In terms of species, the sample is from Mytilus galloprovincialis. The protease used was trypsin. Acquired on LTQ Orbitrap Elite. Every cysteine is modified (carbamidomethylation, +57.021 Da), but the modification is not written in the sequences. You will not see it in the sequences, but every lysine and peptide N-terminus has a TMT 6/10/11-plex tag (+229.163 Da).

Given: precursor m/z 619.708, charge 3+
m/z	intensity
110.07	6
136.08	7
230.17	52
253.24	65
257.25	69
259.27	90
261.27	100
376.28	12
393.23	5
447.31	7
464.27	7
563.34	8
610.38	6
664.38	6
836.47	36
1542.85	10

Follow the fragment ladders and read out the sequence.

Since the precursor at m/z 619.708 has charge 3+, its neutral mass is 1856.102 Da.

y ladder, starting at 19.018 for water plus a proton, read from the C-terminus:
y1 376.28: +357.26 = K(+229.16)
y2 447.31: +71.03 = A
y3 610.38: +163.07 = Y
y5 836.47: +226.09 = a gap, perhaps E + P
Difference between MH+ and the last y ion: 1020.64 = an unresolved gap

b-ion series, N-terminus onward, starting at 1.007 (a proton):
b1 393.23: +392.22 = Y with the terminal +229.16
b2 464.27: +71.04 = A
b3 563.34: +99.07 = V
b4 664.38: +101.04 = T

From b 664.38, y 836.47 and the neutral mass: 357.27 = K(+229.16)

Putting the steps together: YAVTK(226.09 Da)YAK. This is not a full sequence.

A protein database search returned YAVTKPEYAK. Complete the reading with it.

226.09 = PE (calculated 226.095)
Calculated mass 1856.102 Da; observed 1856.102 Da.

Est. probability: 0.99
Matched peaks: 376.28 is y1, 447.31 is y2, 610.38 is y3, 836.47 is y5, 393.23 is b1, 464.27 is b2, 563.34 is b3, 664.38 is b4, 136.08 is imm. Y, 230.17 is whole tag